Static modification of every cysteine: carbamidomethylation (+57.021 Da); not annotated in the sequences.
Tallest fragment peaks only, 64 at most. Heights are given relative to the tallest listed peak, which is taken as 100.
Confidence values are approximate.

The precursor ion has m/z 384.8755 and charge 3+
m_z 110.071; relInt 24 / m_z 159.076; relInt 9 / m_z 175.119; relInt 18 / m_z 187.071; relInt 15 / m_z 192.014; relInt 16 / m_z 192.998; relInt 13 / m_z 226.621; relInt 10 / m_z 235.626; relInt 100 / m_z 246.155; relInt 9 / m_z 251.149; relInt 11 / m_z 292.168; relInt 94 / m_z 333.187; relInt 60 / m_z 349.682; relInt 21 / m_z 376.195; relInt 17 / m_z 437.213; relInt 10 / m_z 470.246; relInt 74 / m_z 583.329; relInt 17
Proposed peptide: GQALEALHSAR
Conf.: firm
Modifications: none
Elemental formula: C48H81N17O16
Calculated mass: 1151.6047 Da
Matched intensity: 82%
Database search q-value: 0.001
Precursor neutral mass: 1151.605 Da
Order taken from the database: G1-A6
Peak annotations:
110.071 → immonium H
159.076 → internal-SA
175.119 → y1
226.621 → y4-H2O^2+
235.626 → y4^2+
246.155 → y2
251.149 → internal-LH
292.168 → y5^2+
333.187 → y3
470.246 → y4
583.329 → y5

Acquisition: Sample conditions: material: biological traces on historical clothing; extract: SDS-PAGE single band, trypsin digest. Protease used: trypsin. The instrument was Orbitrap Astral.